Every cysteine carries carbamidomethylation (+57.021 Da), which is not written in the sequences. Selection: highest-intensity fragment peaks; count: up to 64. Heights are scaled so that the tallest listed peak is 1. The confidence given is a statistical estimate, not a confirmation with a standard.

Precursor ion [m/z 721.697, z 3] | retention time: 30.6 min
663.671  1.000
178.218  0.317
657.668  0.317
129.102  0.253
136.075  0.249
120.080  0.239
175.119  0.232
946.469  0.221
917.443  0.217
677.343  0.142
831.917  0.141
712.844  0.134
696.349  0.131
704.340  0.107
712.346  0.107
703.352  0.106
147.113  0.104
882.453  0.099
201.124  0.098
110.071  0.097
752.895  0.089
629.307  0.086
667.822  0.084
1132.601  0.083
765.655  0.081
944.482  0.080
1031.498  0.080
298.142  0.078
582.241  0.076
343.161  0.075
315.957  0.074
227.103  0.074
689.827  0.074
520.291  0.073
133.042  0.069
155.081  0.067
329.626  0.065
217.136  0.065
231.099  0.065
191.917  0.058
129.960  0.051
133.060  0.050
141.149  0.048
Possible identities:
1. SSPGATGTLSTATSTSHVTFPR (90%)
Modified residues: none; Chemical formula: C91H147N27O34; Matched intensity: 43%; Observed mass: 2162.069 Da; Order not fixed by the main ion series: P3-A5, G7-T8, S10-A12, T13-S14, T15-V18, T19-F20
Interpreted peaks: [(175.119, "y1"), (520.291, "y4"), (944.482, "y8"), (1132.601, "y10"), (696.349, "y13²⁺"), (752.895, "y14²⁺"), (831.917, "y16²⁺"), (882.453, "y17²⁺"), (663.671, "y20³⁺"), (1031.498, "b12"), (946.469, "b20²⁺"), (110.071, "imm H"), (120.080, "imm F")]

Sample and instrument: Recorded for this sample: run type: standard; material: synthetic tryptic peptide pool. The instrument in this experiment was Orbitrap Fusion ETD; ions were fragmented by HCD. Sample: chemically synthesised peptides.